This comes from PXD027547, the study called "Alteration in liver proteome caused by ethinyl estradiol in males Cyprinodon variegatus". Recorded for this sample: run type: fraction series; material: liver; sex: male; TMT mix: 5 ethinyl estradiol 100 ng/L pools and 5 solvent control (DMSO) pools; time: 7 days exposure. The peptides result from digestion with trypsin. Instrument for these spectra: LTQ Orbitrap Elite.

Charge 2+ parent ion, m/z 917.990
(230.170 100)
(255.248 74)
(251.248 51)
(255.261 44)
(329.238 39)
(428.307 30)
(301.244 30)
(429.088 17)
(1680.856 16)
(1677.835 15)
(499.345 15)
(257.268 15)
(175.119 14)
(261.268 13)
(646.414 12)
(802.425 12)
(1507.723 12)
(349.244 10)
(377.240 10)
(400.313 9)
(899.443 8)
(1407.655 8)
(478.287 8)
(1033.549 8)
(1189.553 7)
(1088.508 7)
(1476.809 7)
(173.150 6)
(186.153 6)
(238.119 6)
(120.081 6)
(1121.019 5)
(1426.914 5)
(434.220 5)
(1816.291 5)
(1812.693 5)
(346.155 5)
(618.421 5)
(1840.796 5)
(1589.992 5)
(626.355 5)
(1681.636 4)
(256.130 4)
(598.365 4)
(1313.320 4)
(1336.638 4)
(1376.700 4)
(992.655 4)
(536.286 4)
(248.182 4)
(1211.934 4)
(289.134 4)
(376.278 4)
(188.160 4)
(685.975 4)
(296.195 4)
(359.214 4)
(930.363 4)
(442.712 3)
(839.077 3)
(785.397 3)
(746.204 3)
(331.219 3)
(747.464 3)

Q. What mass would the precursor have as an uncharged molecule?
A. Result 1833.965 Da; calc: (m/z − 1.00728) × 2.

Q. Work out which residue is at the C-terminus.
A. Arginine, written R.

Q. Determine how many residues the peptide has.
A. Number of residues: 16.

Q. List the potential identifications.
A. [+229.1629]-VVAFTGDNPASLAGMR [99%]

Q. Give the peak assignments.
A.
  230.170 tag ion
  329.238 b1
  428.307 b2
  301.244 a1
  499.345 b3
  175.119 y1
  646.414 b4
  802.425 y8
  400.313 a2
  899.443 y9-NH3
  1407.655 y14
  1033.549 b8
  1189.553 y12
  1088.508 y11
  238.119 internal-PAS-H2O
  120.081 immonium F
  434.220 y4
  346.155 y3-NH3
  618.421 a4
  256.130 internal-PAS
  1336.638 y13
  289.134 y2-NH3
  785.397 y8-NH3
  747.464 b5

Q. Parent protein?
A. Xylulose kinase (A0A3Q2EFJ7), residues 56 to 71.

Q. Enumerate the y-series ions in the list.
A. y1, y4, y8, y11, y12, y13 and y14.

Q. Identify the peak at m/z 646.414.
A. The ion b4 accounts for m/z 646.414: the first 4 residues (VVAF), charge 1+.

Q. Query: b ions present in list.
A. b1, b2, b3, b4, b5 and b8.